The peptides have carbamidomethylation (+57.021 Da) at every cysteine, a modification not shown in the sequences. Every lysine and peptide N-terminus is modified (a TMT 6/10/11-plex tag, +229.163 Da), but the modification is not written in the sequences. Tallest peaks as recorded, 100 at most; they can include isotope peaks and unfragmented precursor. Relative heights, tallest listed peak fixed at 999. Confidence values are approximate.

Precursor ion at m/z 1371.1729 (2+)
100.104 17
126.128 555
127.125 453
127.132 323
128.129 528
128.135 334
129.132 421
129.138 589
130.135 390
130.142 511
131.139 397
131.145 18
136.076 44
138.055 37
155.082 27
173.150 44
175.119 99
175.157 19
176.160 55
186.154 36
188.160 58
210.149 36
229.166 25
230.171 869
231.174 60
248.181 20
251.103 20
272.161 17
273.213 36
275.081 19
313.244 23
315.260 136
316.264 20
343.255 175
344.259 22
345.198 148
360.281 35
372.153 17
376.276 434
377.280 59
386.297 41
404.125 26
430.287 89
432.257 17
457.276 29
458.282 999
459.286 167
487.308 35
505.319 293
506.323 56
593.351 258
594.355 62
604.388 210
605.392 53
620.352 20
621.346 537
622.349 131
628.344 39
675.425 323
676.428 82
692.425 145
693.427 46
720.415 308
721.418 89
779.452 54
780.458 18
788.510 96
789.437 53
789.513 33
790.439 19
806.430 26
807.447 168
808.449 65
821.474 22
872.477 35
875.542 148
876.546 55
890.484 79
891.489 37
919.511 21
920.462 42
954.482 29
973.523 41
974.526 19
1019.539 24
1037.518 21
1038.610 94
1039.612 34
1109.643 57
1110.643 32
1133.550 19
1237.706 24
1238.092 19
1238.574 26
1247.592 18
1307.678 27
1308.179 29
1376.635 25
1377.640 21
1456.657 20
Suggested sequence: LDYVSM[+15.9949]M[+15.9949]CNEQAYSIAVEK (prob. 99%)
PTMs: oxidation on M6 and oxidation on M7; Theoretical neutral mass: 2740.3164 Da; Mass error: +5.4 ppm; Share of listed intensity explained: 88%; Bonds covered: 15 of 18; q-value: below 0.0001; Source protein: NADH dehydrogenase [ubiquinone] iron-sulfur protein 2, mitochondrial (Ndufs2, Q91WD5); Protein positions: 139-157; Taxon: Mus musculus
Peak labels: 458.28 -> b2 | 230.17 -> intact tag | 129.14 -> tag reporter | 126.13 -> tag reporter | 621.35 -> b3 | 128.13 -> tag reporter | 130.14 -> tag reporter | 127.13 -> tag reporter | 376.28 -> y1 | 129.13 -> tag reporter | 131.14 -> tag reporter | 130.14 -> tag reporter | 128.14 -> tag reporter | 127.13 -> tag reporter | 675.43 -> y4 | 720.42 -> b4 | 505.32 -> y2 | 593.35 -> a3 | 604.39 -> y3 | 343.26 -> b1 | 807.45 -> b5 | 459.29 -> b2+i | 875.54 -> y6 | 315.26 -> a1 | 622.35 -> b3+i | 788.51 -> y5 | 1038.61 -> y7 | 721.42 -> b4+i | 430.29 -> a2 | 676.43 -> y4+i | 890.48 -> b6-CH4SO | 808.45 -> b5+i | 594.36 -> a3+i | 231.17 -> intact tag+i | 377.28 -> y1+i | 1109.64 -> y8 | 506.32 -> y2+i | 876.55 -> y6+i | 779.45 -> a5 | 605.39 -> y3+i | 789.44 -> b5-H2O | 136.08 -> Y immonium | 891.49 -> b6-CH4SO+i | 487.31 -> y2-H2O | 1039.61 -> y7+i | 789.51 -> y5+i | 1110.64 -> y8+i | 954.48 -> b6 | 404.13 -> CNE internal | 1237.71 -> y9 | 344.26 -> b1+i | 1037.52 -> b7-CH4SO | 316.26 -> a1+i | 251.10 -> YS internal | 275.08 -> CN internal | 790.44 -> b5-H2O+i | 780.46 -> a5+i | 131.15 -> tag reporter | 272.16 -> SIA internal | 372.15 -> NEQ internal

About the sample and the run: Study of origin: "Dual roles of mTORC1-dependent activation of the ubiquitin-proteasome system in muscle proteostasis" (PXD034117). The sample comes from Mus musculus. The digestion used trypsin. Source instrument: Q Exactive HF.